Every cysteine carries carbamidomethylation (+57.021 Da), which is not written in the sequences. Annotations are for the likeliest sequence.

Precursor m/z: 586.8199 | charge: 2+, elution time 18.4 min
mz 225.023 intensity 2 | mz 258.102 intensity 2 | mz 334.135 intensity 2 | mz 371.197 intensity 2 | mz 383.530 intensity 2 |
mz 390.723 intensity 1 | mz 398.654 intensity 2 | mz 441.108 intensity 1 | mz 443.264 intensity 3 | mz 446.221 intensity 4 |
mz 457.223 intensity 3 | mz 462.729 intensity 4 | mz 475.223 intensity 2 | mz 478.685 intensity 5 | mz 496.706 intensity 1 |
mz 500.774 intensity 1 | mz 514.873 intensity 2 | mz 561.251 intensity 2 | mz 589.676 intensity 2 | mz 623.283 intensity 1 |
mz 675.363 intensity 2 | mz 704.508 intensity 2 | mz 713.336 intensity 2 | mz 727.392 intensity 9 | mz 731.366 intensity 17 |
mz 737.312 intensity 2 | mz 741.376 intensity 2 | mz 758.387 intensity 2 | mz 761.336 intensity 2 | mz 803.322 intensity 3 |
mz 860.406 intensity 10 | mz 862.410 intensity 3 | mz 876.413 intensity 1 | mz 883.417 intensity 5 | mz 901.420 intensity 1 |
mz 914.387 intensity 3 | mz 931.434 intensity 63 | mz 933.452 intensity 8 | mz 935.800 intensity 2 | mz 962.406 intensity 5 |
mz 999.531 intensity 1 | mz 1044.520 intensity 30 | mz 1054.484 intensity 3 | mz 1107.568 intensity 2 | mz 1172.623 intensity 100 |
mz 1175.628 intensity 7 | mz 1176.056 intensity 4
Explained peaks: 561.251 (y5), 731.366 (y7), 860.406 (y8), 931.434 (y9), 1044.520 (y10), 727.392 (b7), 457.223 (y9-H2O^2), 1172.623 (precursor)
Putative peptide: KIAEGLDAAER (prob. 99%)
Modified residues: none | Formula: C49H85N15O18 | Monoisotopic mass: 1171.6197 Da | Precursor error: +4.7 ppm | Explained intensity: 70% | Bonds covered: 6 of 10 | Neutral mass: 1171.625 Da

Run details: The peptides come from proteins digested with trypsin. The mass spectrometer used for acquisition was timsTOF Pro.